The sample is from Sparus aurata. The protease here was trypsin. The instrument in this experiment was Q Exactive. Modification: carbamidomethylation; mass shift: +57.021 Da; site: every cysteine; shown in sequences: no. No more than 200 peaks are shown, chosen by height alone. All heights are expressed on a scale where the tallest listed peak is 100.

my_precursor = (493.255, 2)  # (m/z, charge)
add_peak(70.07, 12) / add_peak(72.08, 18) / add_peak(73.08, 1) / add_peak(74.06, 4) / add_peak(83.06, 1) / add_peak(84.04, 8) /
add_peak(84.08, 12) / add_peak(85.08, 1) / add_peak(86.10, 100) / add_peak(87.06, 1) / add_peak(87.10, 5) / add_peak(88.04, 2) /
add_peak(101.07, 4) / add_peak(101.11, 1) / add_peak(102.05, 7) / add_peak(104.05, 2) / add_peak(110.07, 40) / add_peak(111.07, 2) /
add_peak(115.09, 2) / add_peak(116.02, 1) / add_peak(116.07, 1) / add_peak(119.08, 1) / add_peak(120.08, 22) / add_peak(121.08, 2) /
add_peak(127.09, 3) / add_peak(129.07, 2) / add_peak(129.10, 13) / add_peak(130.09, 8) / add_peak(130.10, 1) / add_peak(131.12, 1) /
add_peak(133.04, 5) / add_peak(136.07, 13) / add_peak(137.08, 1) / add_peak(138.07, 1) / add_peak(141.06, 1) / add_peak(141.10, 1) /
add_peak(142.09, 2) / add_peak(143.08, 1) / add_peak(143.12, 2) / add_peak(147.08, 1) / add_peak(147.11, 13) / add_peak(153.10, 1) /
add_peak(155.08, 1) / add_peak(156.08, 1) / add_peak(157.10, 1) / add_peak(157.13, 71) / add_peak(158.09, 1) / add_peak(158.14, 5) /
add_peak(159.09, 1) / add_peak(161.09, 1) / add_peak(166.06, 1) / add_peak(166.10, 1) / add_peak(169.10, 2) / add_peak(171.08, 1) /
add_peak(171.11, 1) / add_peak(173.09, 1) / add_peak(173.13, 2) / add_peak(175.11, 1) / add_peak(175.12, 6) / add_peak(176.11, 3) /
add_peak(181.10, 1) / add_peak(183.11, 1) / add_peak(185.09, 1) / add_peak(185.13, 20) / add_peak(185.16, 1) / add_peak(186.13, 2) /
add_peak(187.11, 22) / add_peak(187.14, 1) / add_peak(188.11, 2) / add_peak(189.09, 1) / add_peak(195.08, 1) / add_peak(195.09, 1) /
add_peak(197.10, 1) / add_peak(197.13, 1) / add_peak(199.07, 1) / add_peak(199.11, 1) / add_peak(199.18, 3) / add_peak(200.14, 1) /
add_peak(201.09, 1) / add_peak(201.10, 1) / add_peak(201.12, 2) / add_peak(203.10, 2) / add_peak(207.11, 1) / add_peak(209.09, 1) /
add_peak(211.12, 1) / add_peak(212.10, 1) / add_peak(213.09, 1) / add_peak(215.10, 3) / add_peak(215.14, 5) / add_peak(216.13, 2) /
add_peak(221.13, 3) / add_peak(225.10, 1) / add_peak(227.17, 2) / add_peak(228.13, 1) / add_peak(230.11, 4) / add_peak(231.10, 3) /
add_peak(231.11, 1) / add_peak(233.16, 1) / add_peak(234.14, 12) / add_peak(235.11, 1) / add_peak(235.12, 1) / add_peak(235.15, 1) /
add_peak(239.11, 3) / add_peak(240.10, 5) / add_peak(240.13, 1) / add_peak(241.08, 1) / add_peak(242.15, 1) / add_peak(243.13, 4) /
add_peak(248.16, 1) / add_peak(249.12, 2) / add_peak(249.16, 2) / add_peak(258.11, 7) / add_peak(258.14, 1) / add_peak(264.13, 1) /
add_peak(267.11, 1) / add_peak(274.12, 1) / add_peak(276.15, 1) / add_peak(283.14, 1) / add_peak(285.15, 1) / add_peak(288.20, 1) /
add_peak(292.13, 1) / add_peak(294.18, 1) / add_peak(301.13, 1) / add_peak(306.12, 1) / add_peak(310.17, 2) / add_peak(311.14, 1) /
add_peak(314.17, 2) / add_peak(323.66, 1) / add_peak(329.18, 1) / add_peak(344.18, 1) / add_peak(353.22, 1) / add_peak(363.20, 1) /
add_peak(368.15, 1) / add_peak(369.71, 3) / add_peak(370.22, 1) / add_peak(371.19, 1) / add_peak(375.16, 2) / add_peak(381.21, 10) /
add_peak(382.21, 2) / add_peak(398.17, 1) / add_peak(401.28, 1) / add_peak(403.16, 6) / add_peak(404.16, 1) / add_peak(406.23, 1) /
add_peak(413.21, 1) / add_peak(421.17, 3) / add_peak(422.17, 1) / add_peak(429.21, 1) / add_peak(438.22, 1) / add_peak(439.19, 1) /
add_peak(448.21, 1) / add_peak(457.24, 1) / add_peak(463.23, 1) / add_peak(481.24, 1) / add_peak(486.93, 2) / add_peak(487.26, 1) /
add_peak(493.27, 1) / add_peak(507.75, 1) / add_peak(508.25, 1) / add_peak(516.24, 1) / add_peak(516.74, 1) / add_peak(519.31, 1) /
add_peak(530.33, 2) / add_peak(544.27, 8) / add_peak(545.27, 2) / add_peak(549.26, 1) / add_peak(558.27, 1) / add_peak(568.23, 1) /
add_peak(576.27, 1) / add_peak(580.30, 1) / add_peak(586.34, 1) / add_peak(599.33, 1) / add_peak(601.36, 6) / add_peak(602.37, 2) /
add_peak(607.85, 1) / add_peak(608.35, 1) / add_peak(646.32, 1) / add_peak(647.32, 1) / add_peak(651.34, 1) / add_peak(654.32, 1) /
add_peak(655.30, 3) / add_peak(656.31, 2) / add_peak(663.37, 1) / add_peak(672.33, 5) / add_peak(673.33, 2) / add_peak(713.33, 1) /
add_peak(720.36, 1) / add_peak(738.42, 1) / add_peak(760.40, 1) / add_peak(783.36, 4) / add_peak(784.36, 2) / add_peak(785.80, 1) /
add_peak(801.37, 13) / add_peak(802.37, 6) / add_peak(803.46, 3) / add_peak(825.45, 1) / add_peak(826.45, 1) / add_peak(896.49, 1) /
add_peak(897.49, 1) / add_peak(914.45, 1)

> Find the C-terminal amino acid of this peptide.
K (lysine).

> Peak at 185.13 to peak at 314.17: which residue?
A difference of 129.04 is observed; it matches glutamate (E), residue mass 129.04.

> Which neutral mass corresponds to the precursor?
984.495 Da, calculated as (m/z − 1.00728) × 2.

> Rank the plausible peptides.
ALEQYFSK
Est. probability: 0.99

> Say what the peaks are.
ion	m/z
imm. L/I	86.10
a2	157.13
imm. F	120.08
b2	185.13
y6	801.37
y1-H2O	129.10
imm. Y	136.07
y1	147.11
y2	234.14
imm. K-NH3	84.08
y3	381.21
y1-NH3	130.09
y4	544.27
imm. E-H2O	84.04
imm. E	102.05
int EQ	258.11
int EQY-H2O	403.16
y6 13C	802.37
int EQ-H2O	240.10
imm. L/I 13C	87.10
int LE-CO	215.14
a2 13C	158.14
y5	672.33
y6-H2O	783.36
imm. Q	101.07
int EQ-CO	230.11
int LE	243.13
int EQY	421.17
y5-NH3	655.30
y2-H2O	216.13
y4 13C	545.27
y6-H2O 13C	784.36
imm. F 13C	121.08
y3 13C	382.21
b2 13C	186.13
y5-NH3 13C	656.31
y5 13C	673.33
b3	314.17
int QY	292.13
imm. K	101.11
int YFS	398.17
y5-H2O	654.32
int YF-CO	283.14
y2 13C	235.15
int FS	235.11
int QY-CO	264.13
y3-H2O	363.20
int FS-CO	207.11
int LEQ	371.19
int EQY 13C	422.17
imm. Y 13C	137.08
int QYF	439.19
y1-H2O 13C	130.10
int YF	311.14
int EQY-H2O 13C	404.16
imm. K-NH3 13C	85.08
int EQYF	568.23

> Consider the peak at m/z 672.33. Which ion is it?
m/z 672.33 is assigned as y5, that is, the last 5 residues (QYFSK), charge 1+.

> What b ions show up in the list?
b2 and b3.

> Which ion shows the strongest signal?
m/z 86.10 is assigned as imm. L/I, that is, the immonium ion of leucine or isoleucine.

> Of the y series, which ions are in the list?
y1, y2, y3, y4, y5 and y6.